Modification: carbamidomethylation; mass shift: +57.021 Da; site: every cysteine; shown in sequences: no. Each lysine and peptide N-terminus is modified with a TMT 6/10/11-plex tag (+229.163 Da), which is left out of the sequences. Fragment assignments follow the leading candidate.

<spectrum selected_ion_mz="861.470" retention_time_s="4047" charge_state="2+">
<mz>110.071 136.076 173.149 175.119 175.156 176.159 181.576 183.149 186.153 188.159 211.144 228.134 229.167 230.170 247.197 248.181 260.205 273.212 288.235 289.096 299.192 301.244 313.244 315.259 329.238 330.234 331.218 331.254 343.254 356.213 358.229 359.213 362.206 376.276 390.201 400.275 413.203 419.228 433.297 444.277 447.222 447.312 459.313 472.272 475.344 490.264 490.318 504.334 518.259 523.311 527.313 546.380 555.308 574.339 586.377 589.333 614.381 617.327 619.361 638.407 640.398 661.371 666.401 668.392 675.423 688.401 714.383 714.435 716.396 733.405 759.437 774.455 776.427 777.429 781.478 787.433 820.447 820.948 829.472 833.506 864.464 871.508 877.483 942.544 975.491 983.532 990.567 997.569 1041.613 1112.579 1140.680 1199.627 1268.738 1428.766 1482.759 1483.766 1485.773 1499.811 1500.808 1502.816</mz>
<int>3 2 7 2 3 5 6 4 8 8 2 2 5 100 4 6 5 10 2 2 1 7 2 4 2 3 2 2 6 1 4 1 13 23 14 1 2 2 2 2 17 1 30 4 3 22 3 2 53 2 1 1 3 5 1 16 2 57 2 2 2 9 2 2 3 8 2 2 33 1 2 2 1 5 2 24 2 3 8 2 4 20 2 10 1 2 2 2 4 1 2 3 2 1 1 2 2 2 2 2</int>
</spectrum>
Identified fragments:
376.276,y1
523.311,y2
390.201,b1
447.222,b2
518.259,b3
617.327,b4
716.396,b5
787.433,b6
997.569,b8
1199.627,b10
459.313,y2-CH4SO
574.339,y3-CH4SO
661.371,y4-CH4SO
774.455,y5-CH4SO
820.447,y5-H2O
871.508,y6-CH4SO
942.544,y7-CH4SO
1041.613,y8-CH4SO
1140.680,y9-CH4SO
1268.738,y11-CH4SO
362.206,a1
419.228,a2
490.264,a3
589.333,a4
688.401,a5
759.437,a6
829.472,precursor-CH4SO(2+)
228.134,int(GAV)
413.203,int(PISD)
230.170,tag ion
What it could be:
#1 CGAVVAPISDM(+15.99)K - firm
Mods: oxidation on M11
Molecular formula: C68[13C]8H130N16[15N]2O22S2
Calculated monoisotopic mass: 1720.9258 Da
Bonds covered: 9 of 11
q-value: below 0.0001
Protein match: Inactive dipeptidyl peptidase 10 (Dpp10, Q6NXK7)

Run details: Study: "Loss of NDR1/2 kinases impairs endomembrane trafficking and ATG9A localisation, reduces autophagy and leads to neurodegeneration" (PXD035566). The biological material was derived from Mus musculus. The sample: strain: C57BL/6J background; material: hippocampus; time: postnatal day 20; extract: total proteome (phospho-enrichment flow-through), high-pH reversed-phase fraction; tmt mix: 5 control and 5 Ndr1/2 double knockout hippocampi; fraction: high-pH fraction 4. Digested with trypsin. Instrument: Orbitrap Eclipse (fragmentation by HCD).